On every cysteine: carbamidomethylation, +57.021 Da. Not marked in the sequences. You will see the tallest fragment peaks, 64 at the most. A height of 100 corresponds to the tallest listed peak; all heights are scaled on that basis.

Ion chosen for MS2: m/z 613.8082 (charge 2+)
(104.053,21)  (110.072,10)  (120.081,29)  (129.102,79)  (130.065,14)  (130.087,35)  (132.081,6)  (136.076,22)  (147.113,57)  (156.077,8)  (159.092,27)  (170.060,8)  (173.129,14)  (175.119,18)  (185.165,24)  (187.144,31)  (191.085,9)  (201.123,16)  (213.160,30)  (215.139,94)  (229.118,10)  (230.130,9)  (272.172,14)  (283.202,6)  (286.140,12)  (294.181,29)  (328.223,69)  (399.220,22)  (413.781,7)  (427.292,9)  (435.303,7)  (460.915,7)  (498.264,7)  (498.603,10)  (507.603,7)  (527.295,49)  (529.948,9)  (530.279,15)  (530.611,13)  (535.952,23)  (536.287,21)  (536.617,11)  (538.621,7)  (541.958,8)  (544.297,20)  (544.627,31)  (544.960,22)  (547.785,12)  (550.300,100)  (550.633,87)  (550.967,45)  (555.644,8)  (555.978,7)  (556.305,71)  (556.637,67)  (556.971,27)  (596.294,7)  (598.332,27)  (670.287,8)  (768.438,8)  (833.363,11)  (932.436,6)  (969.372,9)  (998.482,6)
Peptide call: LDDDGLAPPGTR (0.90)
Monoisotopic mass: 1225.5939 Da; Error: +6.5 ppm; Explained intensity: 9%
Peak identities:
y1 175.119
a2 201.123
b2 229.118
y5 527.295
y6 598.332
y8 768.438
y10 998.482

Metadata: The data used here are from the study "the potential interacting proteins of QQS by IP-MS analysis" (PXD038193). The sample was prepared from Arabidopsis thaliana. The proteins had been digested by trypsin. Instrument: LTQ (fragmentation by HCD).